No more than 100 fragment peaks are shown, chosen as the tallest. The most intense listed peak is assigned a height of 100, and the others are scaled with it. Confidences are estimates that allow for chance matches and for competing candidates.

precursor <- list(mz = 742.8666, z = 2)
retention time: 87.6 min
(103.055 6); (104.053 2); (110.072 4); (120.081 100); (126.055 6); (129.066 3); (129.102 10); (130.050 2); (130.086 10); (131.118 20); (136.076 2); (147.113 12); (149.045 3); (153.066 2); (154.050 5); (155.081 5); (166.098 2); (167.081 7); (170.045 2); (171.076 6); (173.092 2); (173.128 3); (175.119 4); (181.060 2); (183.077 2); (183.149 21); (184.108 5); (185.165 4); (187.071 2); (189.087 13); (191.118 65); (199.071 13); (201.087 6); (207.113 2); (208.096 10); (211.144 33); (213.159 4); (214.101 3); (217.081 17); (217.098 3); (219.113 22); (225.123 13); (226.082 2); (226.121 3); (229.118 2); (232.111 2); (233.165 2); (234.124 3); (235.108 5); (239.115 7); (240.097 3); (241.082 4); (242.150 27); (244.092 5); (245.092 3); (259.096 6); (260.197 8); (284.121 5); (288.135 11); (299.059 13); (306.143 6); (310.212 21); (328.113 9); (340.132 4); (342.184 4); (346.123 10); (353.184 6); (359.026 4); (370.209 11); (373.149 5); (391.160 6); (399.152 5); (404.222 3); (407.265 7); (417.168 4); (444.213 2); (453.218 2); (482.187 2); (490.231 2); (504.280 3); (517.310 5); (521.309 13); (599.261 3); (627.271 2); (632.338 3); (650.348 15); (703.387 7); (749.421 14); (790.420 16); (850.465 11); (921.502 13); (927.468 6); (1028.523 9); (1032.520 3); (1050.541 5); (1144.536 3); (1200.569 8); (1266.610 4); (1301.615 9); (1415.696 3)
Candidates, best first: {"AFSEEATVENFLK": "very strong, 99%"}
Molecular formula: C67H101N15O23
Precursor error: -0.6 ppm
Bonds covered: 11 of 12
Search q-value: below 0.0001
From protein: Ribonucleoside-diphosphate reductase subunit beta (nrdB, A0A0B6AAM6)
Neutral mass: 1483.719 Da
Matched peaks: y1 (147.113) | y2 (260.197) | y3 (407.265) | y4 (521.309) | y5 (650.348) | y6 (749.421) | y7 (850.465) | y8 (921.502) | y9 (1050.541) | y11 (1266.610) | b2 (219.113) | b3 (306.143) | y1-H2O (129.102) | y1-NH3 (130.086) | y4-NH3 (504.280) | y5-H2O (632.338) | b3-H2O (288.135) | a2 (191.118) | int SEE-H2O (328.113) | int SEE (346.123) | int ENF-H2O (373.149) | int ENF (391.160) | int VENF (490.231) | Imm-F (120.081)
Probable second peptide in the scan: LQQMPLVITGDTHSWLTQR [z=3] - y1 (175.119) | b2 (242.150) | b3 (370.209) | y3 (404.222) | y4 (517.310) | y5 (703.387) | y6 (790.420) | y8 (1028.523) | y10 (1200.569) | y11 (1301.615)

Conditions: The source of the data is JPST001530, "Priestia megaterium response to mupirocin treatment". Biological source: Priestia megaterium NBRC 15308 = ATCC 14581. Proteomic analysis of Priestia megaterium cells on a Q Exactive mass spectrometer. Conditions of this sample: strain: NBRC 15308 (ATCC 14581). For digestion, trypsin was used. Tandem mass spectra were obtained on Q Exactive.